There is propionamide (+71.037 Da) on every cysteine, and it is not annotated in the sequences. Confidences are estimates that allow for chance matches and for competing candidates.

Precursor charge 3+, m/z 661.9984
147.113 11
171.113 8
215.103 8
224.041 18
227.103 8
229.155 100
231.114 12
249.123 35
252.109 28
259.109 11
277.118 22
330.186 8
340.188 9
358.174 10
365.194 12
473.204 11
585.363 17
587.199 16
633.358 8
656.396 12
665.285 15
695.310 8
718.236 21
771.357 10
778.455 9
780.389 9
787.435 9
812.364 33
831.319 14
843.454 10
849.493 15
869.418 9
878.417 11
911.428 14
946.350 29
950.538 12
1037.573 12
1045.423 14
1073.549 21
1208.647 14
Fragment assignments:
m/z 229.155: y2
m/z 812.364: b8
m/z 252.109: b3
m/z 1073.549: y9
m/z 911.428: b9
m/z 231.114: b5-H2O^2
m/z 365.194: b4
m/z 878.417: b16^2
m/z 843.454: y7
m/z 771.357: b14^2
m/z 869.418: b16-H2O^2
Possible identities:
- GGHINDAFVTEDERLTPL (confidence 0.90)
Modified residues: none; Molecular formula: C86H134N24O30; Mass error: +1.8 ppm; Share of listed intensity explained: 40%; Bond coverage: 7 of 17; Protein match: Collectrin (CLTRN, Q0VCT4); Protein positions: 205-222; Observed mass: 1982.973 Da

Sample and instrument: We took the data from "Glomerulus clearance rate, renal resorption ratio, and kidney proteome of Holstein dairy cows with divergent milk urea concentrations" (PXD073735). The sample was obtained from Bos taurus. Experimental condition: strain: German Holstein; material: kidney cortex and medulla; medium: total mixed ration, 15% crude protein. Proteolytic enzyme: trypsin. Run on Q Exactive HF.